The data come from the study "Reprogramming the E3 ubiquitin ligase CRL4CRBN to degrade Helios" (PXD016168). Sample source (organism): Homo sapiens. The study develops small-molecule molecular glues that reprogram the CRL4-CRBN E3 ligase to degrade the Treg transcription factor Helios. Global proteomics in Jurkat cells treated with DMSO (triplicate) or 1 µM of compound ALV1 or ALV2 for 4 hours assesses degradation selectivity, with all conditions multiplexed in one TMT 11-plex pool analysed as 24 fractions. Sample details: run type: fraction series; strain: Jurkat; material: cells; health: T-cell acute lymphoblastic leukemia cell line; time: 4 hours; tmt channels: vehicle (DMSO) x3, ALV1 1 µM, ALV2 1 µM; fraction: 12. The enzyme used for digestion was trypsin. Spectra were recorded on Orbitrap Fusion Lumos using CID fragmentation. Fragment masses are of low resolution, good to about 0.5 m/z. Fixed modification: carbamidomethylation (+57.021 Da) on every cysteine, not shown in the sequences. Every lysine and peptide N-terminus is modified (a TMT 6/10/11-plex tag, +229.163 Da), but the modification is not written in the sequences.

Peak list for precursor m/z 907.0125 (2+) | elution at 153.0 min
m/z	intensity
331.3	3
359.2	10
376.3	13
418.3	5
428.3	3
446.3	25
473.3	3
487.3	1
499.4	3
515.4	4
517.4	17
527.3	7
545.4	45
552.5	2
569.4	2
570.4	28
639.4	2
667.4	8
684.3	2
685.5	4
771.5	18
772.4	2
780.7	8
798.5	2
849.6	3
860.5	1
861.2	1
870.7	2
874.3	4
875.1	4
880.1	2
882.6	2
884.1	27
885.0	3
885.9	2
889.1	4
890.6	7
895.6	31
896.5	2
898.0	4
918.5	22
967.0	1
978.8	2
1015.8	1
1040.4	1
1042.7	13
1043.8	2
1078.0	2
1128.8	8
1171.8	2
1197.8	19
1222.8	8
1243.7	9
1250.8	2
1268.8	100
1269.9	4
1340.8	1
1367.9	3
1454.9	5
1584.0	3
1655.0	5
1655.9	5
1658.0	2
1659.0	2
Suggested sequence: ESVPEFPLS[Formyl]PPK [probable]
Modified residues: formylation on S9; Elemental formula: C79[13C]8H135N15[15N]2O24; Calculated mass: 1812.0075 Da; Share of listed intensity explained: 77%; Backbone bonds with an ion: 11 of 11; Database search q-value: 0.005; Protein match: Stathmin (STMN1, P16949); Residues: 30-41; Taxon: Homo sapiens; Measured neutral mass: 1812.010 Da; Residues the ladder does not order: none
Ions assigned:
- 331.3: a1
- 359.2: b1
- 376.3: y1
- 418.3: a2
- 428.3: b2-H2O
- 446.3: b2
- 473.3: y2
- 517.4: a3
- 527.3: b3-H2O
- 545.4: b3
- 552.5: y3-H2O
- 570.4: y3
- 667.4: y4-H2O
- 685.5: y4
- 771.5: b5
- 772.4: b5 isotope
- 780.7: y5-H2O
- 798.5: y5
- 890.6: a6
- 895.6: y6
- 896.5: y6 isotope
- 898.0: precursor-H2O^2+
- 918.5: b6
- 1042.7: y7
- 1043.8: y7 isotope
- 1128.8: b8
- 1171.8: y8
- 1243.7: b9
- 1268.8: y9
- 1269.9: y9 isotope
- 1340.8: b10
- 1367.9: y10
- 1454.9: y11